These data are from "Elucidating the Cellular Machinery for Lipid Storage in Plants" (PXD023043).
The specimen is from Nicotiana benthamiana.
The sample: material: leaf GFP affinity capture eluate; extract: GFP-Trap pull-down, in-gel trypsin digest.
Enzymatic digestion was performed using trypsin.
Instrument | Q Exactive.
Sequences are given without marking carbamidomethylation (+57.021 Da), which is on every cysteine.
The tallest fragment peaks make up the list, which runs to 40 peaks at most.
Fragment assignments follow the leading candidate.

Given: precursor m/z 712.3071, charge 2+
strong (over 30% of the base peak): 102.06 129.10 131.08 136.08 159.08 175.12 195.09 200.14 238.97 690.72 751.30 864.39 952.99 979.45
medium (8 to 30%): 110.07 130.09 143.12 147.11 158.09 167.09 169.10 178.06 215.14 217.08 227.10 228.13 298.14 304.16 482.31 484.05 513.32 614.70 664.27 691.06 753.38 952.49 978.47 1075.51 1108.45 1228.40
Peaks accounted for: {"175.12": "y1", "304.16": "y2", "664.27": "y5", "751.30": "y6", "864.39": "y7", "1108.45": "y9", "158.09": "y1-NH3", "169.10": "b2-H2O", "298.14": "b3-H2O", "102.06": "imm(E)"}
Candidates:
1. VSEEDISACEER 0.99
Chemical formula: C55H90N16O26S | Share of listed intensity explained: 28% | Bonds covered: 6 of 11 | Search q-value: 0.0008 | Order not fixed by the main ion series: V1-E3, E4-D5, A8-E10